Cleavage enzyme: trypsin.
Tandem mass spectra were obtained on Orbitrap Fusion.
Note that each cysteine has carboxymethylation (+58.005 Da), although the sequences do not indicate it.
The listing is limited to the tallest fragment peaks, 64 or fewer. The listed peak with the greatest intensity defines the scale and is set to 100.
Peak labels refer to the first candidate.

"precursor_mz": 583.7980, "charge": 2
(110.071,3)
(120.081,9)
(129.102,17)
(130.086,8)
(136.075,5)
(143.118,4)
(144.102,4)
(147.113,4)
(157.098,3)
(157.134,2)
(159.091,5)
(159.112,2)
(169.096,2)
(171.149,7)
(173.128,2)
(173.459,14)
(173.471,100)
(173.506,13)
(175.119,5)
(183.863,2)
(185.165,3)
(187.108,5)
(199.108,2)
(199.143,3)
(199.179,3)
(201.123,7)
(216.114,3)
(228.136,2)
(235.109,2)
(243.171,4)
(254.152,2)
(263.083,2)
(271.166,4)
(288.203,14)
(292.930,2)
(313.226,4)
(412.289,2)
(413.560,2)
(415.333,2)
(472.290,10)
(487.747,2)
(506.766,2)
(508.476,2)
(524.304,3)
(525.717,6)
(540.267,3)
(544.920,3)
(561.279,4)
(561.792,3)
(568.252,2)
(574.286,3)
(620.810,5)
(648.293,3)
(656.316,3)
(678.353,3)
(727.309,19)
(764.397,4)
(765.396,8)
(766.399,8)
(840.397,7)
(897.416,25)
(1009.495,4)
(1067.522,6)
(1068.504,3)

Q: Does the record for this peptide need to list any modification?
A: Nope.

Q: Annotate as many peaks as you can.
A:
  129.102 a2
  136.075 Imm-Y
  157.098 b2
  175.119 y1
  228.136 int. GLG
  288.203 y2
  727.309 y5
  840.397 y6
  897.416 y7
  1067.522 y9

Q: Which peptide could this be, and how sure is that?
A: {"VGLGICYDIR": 0.99}

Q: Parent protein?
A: Omega-amidase NIT2 (NIT2, A0A4X1UTE7), residues 178 to 187; it is shared, with other genes numbering 2.

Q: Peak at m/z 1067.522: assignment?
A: It is y9 at m/z 1067.522: the last 9 residues (GLGICYDIR), charge 1+.

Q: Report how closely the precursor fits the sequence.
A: The calculated m/z equals 583.7973; accordingly, the error equals +1.1 ppm.

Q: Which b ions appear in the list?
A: b2.